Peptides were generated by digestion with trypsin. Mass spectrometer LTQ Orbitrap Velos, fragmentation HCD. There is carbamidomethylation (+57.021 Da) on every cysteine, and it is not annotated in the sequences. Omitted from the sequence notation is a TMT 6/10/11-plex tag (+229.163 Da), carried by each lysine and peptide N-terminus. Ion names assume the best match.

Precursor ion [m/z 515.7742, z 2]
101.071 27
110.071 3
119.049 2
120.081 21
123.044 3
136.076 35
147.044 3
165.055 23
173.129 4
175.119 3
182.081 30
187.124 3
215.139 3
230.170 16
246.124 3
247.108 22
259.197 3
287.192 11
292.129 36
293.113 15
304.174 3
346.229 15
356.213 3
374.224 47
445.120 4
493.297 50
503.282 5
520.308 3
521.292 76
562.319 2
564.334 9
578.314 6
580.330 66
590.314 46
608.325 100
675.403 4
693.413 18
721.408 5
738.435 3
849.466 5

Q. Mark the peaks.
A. 182.081 y1 +Y | 287.192 b1 +G | 374.224 b2 +S | 521.292 b3 +F | 608.325 b4 +S | 721.408 b5 +I | 849.466 b6 +Q | 292.129 y2-H2O | 293.113 y2-NH3 | 356.213 b2-H2O | 503.282 b3-H2O | 590.314 b4-H2O | 259.197 a1 | 346.229 a2 | 493.297 a3 | 580.330 a4 | 693.413 a5 | 101.071 immonium Q | 120.081 immonium F | 136.076 immonium Y | 230.170 intact tag

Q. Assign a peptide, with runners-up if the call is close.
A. GSFSIQY
Match confidence: 99%

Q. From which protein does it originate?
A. Semenogelin-1 (SEMG1, P04279), residues 61 to 67.

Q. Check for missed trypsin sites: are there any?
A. The peptide contains none.

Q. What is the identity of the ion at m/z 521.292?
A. The identity of the m/z 521.292 peak is b3: the first 3 residues (GSF), charge 1+.